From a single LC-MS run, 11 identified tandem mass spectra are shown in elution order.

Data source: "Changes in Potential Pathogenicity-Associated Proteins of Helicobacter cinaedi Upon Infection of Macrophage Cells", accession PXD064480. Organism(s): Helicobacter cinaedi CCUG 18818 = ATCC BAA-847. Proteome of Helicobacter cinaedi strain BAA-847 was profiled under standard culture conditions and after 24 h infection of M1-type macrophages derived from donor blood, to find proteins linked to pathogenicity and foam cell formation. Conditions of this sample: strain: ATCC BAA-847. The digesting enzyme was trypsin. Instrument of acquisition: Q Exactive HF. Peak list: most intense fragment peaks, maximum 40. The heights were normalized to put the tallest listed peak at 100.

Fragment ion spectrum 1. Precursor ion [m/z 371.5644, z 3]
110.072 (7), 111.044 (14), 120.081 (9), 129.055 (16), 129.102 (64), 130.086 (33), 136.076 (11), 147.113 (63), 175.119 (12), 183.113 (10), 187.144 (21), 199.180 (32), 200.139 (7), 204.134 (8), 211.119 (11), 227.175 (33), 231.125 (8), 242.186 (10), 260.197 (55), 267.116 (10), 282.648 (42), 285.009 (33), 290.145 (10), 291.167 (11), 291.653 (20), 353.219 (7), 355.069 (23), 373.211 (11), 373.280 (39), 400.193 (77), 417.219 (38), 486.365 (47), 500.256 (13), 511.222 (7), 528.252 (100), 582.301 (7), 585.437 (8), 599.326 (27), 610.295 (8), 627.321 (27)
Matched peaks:
y(1) +K	147.113
y(2) +L	260.197
y(3) +L	373.280
y(3)^2	187.144
y(4) +I	486.365
y(5) +V	585.437
b(4)	400.193
b(5) +Q	528.252
b(6) +V	627.321
y(1)-H2O	129.102
y(1)-NH3	130.086
y(2)-H2O	242.186
b(2)-NH3	211.119
b(5)-NH3	511.222
b(6)-NH3	610.295
a(5)	500.256
a(6)	599.326
int IL-CO	199.180
int IL	227.175
Candidates, best first:
1. ARGDQVILLK, probability 99%
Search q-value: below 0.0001
Protein's organism: Helicobacter cinaedi
Residues the ladder does not order: A1-D4

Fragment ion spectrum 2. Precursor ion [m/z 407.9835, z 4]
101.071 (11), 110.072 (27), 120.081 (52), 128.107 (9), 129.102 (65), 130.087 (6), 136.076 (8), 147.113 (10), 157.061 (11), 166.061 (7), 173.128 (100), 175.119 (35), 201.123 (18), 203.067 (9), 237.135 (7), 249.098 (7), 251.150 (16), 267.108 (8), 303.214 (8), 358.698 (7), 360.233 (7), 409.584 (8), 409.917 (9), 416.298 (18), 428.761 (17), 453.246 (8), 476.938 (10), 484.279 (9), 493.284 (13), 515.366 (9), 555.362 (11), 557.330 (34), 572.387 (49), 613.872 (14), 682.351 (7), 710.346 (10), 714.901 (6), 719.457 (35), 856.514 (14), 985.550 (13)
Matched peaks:
y(1) +R	175.119
y(2) +K	303.214
y(3) +L	416.298
y(4) +V	515.366
y(5) +G	572.387
y(6) +F	719.457
y(6)^2	360.233
y(7) +H	856.514
y(7)^2	428.761
y(8) +E	985.550
y(8)^2	493.284
y(9)^2 +K	557.330
y(10)^2 +I	613.872
y(10)^3	409.584
y(12)^2 +SD	714.901
y(12)^3	476.938
b(2) +TV	201.123
y(5)-NH3	555.362
y(8)-H2O^2	484.279
a(2)	173.128
int SD	203.067
int EH-H2O	249.098
int EH	267.108
imm(H)	110.072
imm(F)	120.081
y(10)^3 iso1	409.917
Candidates, best first:
1. TVSDIKEHFGVLKR, probability 99%
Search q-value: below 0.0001
Protein's organism: Helicobacter cinaedi
Residues the ladder does not order: T1-V2, S3-D4

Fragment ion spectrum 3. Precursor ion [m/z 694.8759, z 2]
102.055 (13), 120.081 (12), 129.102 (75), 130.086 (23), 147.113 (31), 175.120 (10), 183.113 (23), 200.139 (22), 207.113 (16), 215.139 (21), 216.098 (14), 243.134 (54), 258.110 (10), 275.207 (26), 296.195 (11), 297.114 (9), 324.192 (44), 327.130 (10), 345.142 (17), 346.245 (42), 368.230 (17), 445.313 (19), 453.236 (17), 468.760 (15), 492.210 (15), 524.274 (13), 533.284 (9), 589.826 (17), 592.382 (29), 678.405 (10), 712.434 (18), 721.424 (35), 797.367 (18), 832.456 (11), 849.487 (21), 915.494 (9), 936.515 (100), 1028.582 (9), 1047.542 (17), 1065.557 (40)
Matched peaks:
y(1) +K	147.113
y(2) +K	275.207
y(3) +A	346.245
y(4) +V	445.313
y(5) +F	592.382
y(6) +E	721.424
y(7) +Q	849.487
y(8) +S	936.515
y(8)^2	468.760
y(9) +E	1065.557
y(9)^2	533.284
y(10)^2 +L	589.826
b(3) +(pyro)-QVL	324.192
b(4) +E	453.236
b(7) +SQE	797.367
y(1)-H2O	129.102
y(1)-NH3	130.086
y(7)-NH3	832.456
y(9)-H2O	1047.542
y(9)-H2O^2	524.274
a(2)	183.113
a(3)	296.195
int AK	200.139
int LE-CO	215.139
int SQ	216.098
int LE	243.134
int QE	258.110
int ESQ-H2O	327.130
int ESQ	345.142
int SQEF	492.210
imm(E)	102.055
imm(F)	120.081
Candidates, best first:
1. (pyro)-QVLESQEFVAKK, probability 99%
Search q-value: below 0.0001
Residues the ladder does not order: Q1-V2

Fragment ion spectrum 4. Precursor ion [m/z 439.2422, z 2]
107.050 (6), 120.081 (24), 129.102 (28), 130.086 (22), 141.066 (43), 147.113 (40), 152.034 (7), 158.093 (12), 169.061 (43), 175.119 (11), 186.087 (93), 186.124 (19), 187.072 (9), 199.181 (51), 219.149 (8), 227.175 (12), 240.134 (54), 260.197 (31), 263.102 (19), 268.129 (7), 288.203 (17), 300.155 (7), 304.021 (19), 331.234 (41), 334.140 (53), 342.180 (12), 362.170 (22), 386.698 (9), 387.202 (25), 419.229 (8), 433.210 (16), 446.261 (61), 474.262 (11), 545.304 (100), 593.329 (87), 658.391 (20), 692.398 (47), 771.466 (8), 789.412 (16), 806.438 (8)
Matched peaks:
y(1) +K	147.113
y(2) +L	260.197
y(3) +A	331.234
y(4) +D	446.261
y(5) +F	593.329
y(6) +V	692.398
y(7) +N	806.438
b(2) +AN	186.087
y(1)-H2O	129.102
y(1)-NH3	130.086
y(7)-NH3	789.412
b(2)-NH3	169.061
b(3)-NH3	268.129
a(2)	158.093
int DA	187.072
int FD	263.102
int DAL	300.155
int FDA	334.140
int VFD	362.170
int VFDA	433.210
imm(F)	120.081
Candidates, best first:
1. ANVFDALK, probability 99%
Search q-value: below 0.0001
Residues the ladder does not order: none

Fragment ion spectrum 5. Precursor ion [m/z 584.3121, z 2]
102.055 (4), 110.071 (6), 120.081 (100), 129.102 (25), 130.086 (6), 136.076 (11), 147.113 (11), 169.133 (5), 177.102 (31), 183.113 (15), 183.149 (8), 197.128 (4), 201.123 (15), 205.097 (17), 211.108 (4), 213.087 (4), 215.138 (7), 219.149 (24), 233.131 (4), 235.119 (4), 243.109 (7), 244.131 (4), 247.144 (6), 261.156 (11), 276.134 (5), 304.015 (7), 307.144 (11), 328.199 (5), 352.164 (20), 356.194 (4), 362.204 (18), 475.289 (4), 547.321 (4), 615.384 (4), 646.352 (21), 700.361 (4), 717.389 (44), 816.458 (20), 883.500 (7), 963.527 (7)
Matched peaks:
y(1) +K	147.113
y(2) +N	261.156
y(3) +T	362.204
y(4) +I	475.289
y(6) +GN	646.352
y(7) +A	717.389
y(8) +V	816.458
y(9) +F	963.527
b(2) +GF	205.097
b(3) +F	352.164
y(1)-H2O	129.102
y(1)-NH3	130.086
y(2)-NH3	244.131
y(7)-NH3	700.361
a(2)	177.102
int IT-H2O	197.128
int IT	215.138
int FV-CO	219.149
int AGN	243.109
int FV	247.144
int AGNI	356.194
imm(F)	120.081
Candidates, best first:
1. GFFVAGNITNK, probability 99%
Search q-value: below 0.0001
Protein's organism: Helicobacter cinaedi
Residues the ladder does not order: G1-F2, G6-N7

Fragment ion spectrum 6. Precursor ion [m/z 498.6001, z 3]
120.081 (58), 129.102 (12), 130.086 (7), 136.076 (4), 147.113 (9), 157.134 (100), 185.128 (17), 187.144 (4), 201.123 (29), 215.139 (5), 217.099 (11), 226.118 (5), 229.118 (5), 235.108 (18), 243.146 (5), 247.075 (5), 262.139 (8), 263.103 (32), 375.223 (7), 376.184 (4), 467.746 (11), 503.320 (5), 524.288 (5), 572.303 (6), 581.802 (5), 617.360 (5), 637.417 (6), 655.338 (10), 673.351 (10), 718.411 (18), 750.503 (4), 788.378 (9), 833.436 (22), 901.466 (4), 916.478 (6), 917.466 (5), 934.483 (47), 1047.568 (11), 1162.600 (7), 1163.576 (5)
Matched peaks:
y(1) +K	147.113
y(2) +D	262.139
y(3) +L	375.223
y(4) +K	503.320
y(5) +N	617.360
y(6) +T	718.411
y(7) +D	833.436
y(8) +T	934.483
y(8)^2	467.746
y(9) +I	1047.568
y(9)^2	524.288
y(10) +D	1162.600
y(10)^2	581.802
y(11)^2 +F	655.338
b(2) +AI	185.128
y(1)-H2O	129.102
y(1)-NH3	130.086
y(8)-H2O	916.478
y(8)-NH3	917.466
a(2)	157.134
int IT-CO	187.144
int DI-CO	201.123
int IT	215.139
int DI	229.118
int FD-CO	235.108
int NK	243.146
int FD	263.103
int IFD	376.184
imm(F)	120.081
Candidates, best first:
1. AIFDITDTNKLDK, probability 99%
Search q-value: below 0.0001
Protein's organism: Helicobacter cinaedi
Residues the ladder does not order: A1-I2

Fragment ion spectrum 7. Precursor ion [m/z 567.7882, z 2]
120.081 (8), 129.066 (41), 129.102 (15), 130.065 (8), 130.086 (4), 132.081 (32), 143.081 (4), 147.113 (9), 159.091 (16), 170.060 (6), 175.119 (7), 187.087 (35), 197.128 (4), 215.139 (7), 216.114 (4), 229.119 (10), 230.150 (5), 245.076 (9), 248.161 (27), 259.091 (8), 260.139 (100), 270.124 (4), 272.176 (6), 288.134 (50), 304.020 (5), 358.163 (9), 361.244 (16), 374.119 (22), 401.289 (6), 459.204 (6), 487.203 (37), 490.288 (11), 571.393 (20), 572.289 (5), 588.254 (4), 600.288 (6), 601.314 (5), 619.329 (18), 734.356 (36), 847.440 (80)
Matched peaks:
y(1) +K	147.113
y(2) +T	248.161
y(3) +I	361.244
y(4) +E	490.288
y(5) +E	619.329
y(6) +D	734.356
y(7) +L	847.440
b(2) +TW	288.134
y(1)-H2O	129.102
y(1)-NH3	130.086
y(2)-H2O	230.150
y(5)-H2O	601.314
b(2)-H2O	270.124
a(2)	260.139
int IT-H2O	197.128
int IT	215.139
int LD	229.119
int DE	245.076
int EE	259.091
int LDE	358.163
int DEE	374.119
int LDEE	487.203
imm(W)	159.091
Candidates, best first:
1. TWLDEEITK, probability 99%
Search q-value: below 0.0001
Residues the ladder does not order: T1-W2

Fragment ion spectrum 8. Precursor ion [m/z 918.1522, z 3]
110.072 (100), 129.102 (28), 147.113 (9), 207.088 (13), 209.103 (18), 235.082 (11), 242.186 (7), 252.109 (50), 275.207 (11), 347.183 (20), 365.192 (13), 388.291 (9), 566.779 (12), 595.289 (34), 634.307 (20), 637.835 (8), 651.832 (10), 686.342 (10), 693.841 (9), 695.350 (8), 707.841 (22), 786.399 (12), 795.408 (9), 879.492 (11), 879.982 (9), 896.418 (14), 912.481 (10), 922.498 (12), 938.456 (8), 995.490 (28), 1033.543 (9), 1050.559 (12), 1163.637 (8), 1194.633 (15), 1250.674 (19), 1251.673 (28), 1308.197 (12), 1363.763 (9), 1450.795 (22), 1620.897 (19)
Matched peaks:
y(1) +K	147.113
y(2) +K	275.207
y(3) +L	388.291
y(8)	922.498
y(9) +Q	1050.559
y(10) +I	1163.637
y(11) +S	1250.674
y(12) +L	1363.763
y(13) +S	1450.795
y(15) +GI	1620.897
y(16)^2 +H	879.492
y(22)^2	1194.633
y(24)^2 +NL	1308.197
b(2) +HN	252.109
b(3) +L	365.192
b(8)	896.418
b(9) +V	995.490
b(10)^2 +H	566.779
b(11)^2 +G	595.289
b(12)^2 +I	651.832
b(13)^2 +S	695.350
b(15)^2 +LS	795.408
y(1)-H2O	129.102
y(9)-NH3	1033.543
b(2)-NH3	235.082
b(3)-H2O	347.183
b(13)-H2O^2	686.342
b(15)-H2O^2	786.399
precursor-NH3^3	912.481
int LK	242.186
imm(H)	110.072
y(11) iso1	1251.673
Candidates, best first:
1. HNLTTSQNVHGISLSIQNSFGELKK, probability 99%
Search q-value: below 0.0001
Protein's organism: Helicobacter cinaedi
Residues the ladder does not order: T4-N8, N18-E22

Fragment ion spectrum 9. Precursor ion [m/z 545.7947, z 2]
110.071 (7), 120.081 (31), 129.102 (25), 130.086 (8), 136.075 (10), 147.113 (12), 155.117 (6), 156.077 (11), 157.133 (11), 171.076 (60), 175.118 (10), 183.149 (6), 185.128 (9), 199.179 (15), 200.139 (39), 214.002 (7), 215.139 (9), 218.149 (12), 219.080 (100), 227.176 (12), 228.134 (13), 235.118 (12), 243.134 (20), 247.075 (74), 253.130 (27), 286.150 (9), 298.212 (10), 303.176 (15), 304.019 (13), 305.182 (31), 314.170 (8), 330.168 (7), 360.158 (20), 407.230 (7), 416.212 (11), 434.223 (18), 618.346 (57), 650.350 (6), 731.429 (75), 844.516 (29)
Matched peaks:
y(1) +K	147.113
y(2) +A	218.149
y(3) +S	305.182
y(4) +E	434.223
y(6) +AL	618.346
y(7) +L	731.429
y(8) +I	844.516
b(2) +DM	247.075
b(3) +I	360.158
y(1)-H2O	129.102
y(1)-NH3	130.086
y(2)-H2O	200.139
y(4)-H2O	416.212
a(2)	219.080
int LA-CO	157.133
int LA	185.128
int IL-CO	199.179
int LE-CO	215.139
int IL	227.176
int LE	243.134
int ILA	298.212
int ALE	314.170
int LES	330.168
Candidates, best first:
1. DMILALESAK, probability 99%
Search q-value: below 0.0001
Protein's organism: Helicobacter cinaedi
Residues the ladder does not order: D1-M2, A5-L6

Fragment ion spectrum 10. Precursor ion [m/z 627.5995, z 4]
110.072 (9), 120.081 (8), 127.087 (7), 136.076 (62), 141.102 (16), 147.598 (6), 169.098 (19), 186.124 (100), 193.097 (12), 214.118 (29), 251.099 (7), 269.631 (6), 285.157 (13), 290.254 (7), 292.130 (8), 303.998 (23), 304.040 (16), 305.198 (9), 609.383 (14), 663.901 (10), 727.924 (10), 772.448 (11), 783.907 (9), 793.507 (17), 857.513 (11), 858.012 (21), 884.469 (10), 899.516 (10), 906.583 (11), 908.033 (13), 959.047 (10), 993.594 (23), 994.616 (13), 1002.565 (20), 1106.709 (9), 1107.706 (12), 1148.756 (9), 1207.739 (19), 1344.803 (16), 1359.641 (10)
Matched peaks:
y(5)	609.383
y(5)^2	305.198
y(7) +AL	793.507
y(8) +I	906.583
y(10) +LS	1106.709
y(11) +T	1207.739
y(12) +H	1344.803
y(14)^2 +AQ	772.448
y(16)^2 +AV	857.513
y(17)^2 +T	908.033
b(2) +NV	214.118
b(3) +A	285.157
y(12)-H2O^2	663.901
y(13)-H2O^2	727.924
y(17)-NH3^2	899.516
b(18)-H2O^2	884.469
a(2)	186.124
int AGY	292.130
imm(H)	110.072
imm(Y)	136.076
y(16)^2 iso1	858.012
Candidates, best first:
1. NVAGYSTTAVAQHTLSIALHLLAR, probability 90%
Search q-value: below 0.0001
Residues the ladder does not order: N1-V2, G4-T7, A9-V10, A11-Q12, L15-S16, A18-L19, H20-R24

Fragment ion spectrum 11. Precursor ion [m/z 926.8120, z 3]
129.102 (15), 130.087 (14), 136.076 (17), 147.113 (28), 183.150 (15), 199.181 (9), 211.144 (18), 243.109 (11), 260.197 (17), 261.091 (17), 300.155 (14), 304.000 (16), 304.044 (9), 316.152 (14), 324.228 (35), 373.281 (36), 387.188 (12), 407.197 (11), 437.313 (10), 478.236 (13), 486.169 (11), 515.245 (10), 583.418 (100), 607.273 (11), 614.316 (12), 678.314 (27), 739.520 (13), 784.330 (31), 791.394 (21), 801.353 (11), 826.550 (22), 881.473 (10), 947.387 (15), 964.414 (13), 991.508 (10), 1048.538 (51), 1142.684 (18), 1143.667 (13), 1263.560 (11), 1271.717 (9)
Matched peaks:
y(1) +K	147.113
y(2) +I	260.197
y(3) +L	373.281
y(5) +PI	583.418
y(7) +GV	739.520
y(8) +S	826.550
y(11) +SQT	1142.684
y(12) +E	1271.717
b(2) +QN	243.109
b(7)	801.353
b(8) +Y	964.414
b(11) +IGE	1263.560
y(1)-H2O	129.102
y(1)-NH3	130.087
b(4)-NH3	486.169
b(7)-NH3	784.330
b(8)-NH3	947.387
int PI-CO	183.150
int PI	211.144
int ME	261.091
int IGE	300.155
int PIL	324.228
int PILI	437.313
imm(Y)	136.076
Candidates, best first:
1. QNMELNAYIGEIMESQTSGVPILIK, probability 99%
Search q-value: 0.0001
Protein's organism: Helicobacter cinaedi
Residues the ladder does not order: Q1-N2, M3-A7, I9-E11, I12-M13, S15-T17, G19-V20, P21-I22